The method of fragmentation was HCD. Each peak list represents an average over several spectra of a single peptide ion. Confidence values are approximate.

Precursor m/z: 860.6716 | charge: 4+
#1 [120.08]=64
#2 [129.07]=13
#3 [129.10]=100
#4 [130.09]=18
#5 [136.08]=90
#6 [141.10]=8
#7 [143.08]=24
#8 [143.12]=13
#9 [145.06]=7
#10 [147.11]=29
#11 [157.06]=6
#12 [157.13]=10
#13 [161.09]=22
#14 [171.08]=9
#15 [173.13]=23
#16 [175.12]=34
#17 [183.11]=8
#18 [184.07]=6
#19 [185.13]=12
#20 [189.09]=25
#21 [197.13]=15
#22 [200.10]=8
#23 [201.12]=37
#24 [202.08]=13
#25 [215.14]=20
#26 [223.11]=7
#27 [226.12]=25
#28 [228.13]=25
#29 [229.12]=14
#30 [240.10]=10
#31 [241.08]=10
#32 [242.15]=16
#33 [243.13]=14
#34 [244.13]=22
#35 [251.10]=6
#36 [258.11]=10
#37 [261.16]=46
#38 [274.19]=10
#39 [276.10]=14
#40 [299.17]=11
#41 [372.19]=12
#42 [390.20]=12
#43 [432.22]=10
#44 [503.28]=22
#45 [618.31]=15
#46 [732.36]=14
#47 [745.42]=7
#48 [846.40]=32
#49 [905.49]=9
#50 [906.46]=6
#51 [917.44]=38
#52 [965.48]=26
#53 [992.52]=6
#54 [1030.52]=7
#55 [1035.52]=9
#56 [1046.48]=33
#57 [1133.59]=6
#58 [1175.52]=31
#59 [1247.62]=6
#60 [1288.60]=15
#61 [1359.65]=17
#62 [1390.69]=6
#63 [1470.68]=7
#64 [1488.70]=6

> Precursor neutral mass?
3438.657 Da, calculated as (m/z − 1.00728) × 4.

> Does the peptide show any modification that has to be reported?
Yes, the peptide has oxidation on M3.

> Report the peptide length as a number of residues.
The peptide has 30 residues.

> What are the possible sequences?
STM[Oxidation]QELNSRLASYLDKVQALEEANNDLENK (near certain, 99%)

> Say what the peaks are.
129.10: y1-H2O, 130.09: y1-NH3, 136.08: immonium Y, 147.11: y1, 157.13: int. LA-CO, 161.09: a2, 171.08: b2-H2O, 184.07: int. NS-H2O, 185.13: int. LA, 189.09: b2, 200.10: int. QA, 201.12: int. LD-CO, 202.08: int. NS, 223.11: int. SY-CO, 228.13: int. LN, 229.12: int. LD, 240.10: int. QE-H2O, 243.13: y4-H2O++, 244.13: y2-NH3, 251.10: int. SY, 258.11: int. QE, 261.16: y2, 276.10: int. M[Oxidation]Q, 299.17: int. VQA, 372.19: y3-H2O, 390.20: y3, 503.28: y4, 618.31: y5, 732.36: y6, 846.40: y7, 906.46: y16-H2O++, 917.44: y8, 1035.52: y27+++, 1046.48: y9, 1175.52: y10, 1247.62: b11, 1288.60: y11, 1359.65: y12, 1470.68: y13-NH3